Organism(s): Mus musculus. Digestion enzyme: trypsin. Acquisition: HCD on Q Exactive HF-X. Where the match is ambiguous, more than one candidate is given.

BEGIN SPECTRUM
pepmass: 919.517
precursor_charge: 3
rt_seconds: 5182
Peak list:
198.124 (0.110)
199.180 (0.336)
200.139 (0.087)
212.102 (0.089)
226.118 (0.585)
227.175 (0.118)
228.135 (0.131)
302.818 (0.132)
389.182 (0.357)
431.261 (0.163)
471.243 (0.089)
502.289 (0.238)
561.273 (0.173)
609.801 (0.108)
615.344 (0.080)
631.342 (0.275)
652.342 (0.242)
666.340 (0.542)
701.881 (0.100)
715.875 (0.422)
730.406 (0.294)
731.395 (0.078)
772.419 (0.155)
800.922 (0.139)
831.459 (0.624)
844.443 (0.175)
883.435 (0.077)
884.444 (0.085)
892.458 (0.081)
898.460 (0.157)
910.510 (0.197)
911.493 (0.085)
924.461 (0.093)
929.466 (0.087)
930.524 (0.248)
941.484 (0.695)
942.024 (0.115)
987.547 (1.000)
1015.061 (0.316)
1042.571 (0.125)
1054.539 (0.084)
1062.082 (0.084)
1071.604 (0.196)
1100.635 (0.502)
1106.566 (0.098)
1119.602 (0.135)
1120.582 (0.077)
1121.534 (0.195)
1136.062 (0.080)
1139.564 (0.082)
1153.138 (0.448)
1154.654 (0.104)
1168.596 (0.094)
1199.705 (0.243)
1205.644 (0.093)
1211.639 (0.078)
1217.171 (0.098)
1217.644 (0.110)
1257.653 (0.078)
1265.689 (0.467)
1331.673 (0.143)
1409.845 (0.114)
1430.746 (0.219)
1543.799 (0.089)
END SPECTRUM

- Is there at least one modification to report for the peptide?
  No modification to report.

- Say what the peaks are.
  431.261 y4; 631.342 y6 +EA; 730.406 y7 +V; 831.459 y8 +T; 930.524 y9 +V; 987.547 y10 +G; 1100.635 y11 +I; 1199.705 y12 +V; 1409.845 y14 +PI; 1015.061 y19 2+; 1071.604 y20 2+ +I; 1153.138 y21 2+ +Y; 1217.171 y22 2+ +Q; 1265.689 y23 2+ +P; 227.175 b2 +IL; 615.344 b5 +PQY; 1119.602 b20-NH3 2+; 1154.654 b21-H2O 2+; 199.180 a2; 198.124 internal PQ-CO; 200.139 internal QV-CO; 226.118 internal PQ; 228.135 internal QV; 389.182 internal PQY

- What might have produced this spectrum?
  ILPQYIFNSRDPIVIGVTVEAGQVK (99%)

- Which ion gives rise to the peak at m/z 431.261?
  m/z: 431.261 | Ion: y4 | Description: the last 4 residues (GQVK), charge 1+